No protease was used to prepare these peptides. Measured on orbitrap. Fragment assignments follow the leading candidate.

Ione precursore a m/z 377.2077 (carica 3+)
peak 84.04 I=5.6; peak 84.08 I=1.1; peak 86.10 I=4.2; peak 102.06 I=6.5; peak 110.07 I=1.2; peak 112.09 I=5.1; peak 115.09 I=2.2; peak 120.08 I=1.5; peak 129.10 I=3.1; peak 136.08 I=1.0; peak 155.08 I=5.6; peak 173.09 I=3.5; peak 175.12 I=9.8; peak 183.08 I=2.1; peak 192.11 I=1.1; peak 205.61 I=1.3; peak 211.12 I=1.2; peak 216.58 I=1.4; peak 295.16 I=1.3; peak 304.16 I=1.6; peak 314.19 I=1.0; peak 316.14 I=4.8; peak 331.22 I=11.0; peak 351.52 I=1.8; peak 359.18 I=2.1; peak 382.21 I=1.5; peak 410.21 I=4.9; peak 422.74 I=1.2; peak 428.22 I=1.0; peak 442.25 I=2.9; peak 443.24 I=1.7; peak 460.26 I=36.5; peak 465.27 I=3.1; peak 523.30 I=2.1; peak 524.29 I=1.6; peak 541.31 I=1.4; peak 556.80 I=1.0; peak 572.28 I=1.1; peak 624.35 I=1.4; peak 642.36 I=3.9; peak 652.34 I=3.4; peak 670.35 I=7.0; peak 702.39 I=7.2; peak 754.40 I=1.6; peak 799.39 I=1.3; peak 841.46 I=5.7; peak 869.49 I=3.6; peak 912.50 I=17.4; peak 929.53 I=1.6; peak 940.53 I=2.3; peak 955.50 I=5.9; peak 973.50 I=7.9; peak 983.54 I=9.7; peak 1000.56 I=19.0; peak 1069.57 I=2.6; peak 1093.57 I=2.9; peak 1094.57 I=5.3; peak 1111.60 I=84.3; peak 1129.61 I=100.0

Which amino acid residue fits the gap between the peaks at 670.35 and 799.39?
The residue mass of glutamate (E) is 129.04, which matches the gap of 129.04.

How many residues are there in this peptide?
Its length is 9 residues.

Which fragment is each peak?
84.04 [Imm-E-H2O] | 86.10 [Imm-L/I] | 102.06 [a1] | 112.09 [Imm-R-NH3] | 173.09 [a2] | 175.12 [y1] | 183.08 [b2-H2O] | 205.61 [b4-H2O++] | 295.16 [y4++] | 314.19 [y2-NH3] | 331.22 [y2] | 410.21 [b4-H2O] | 428.22 [b4] | 442.25 [y3-H2O] | 443.24 [y3-NH3] | 460.26 [y3] | 465.27 [y7++] | 523.30 [b5-H2O] | 524.29 [b5-NH3] | 541.31 [b5] | 572.28 [y4-NH3] | 642.36 [a6] | 652.34 [b6-H2O] | 670.35 [b6] | 702.39 [y5] | 799.39 [b7] | 841.46 [y6-NH3] | 912.50 [y7-NH3] | 929.53 [y7] | 955.50 [b8] | 983.54 [y8-NH3] | 1000.56 [y8] | 1129.61 [p]

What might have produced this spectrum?
EAARLEERR
Reliability: confident, 99%

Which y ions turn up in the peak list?
y1, y2, y3, y4, y5, y7 and y8.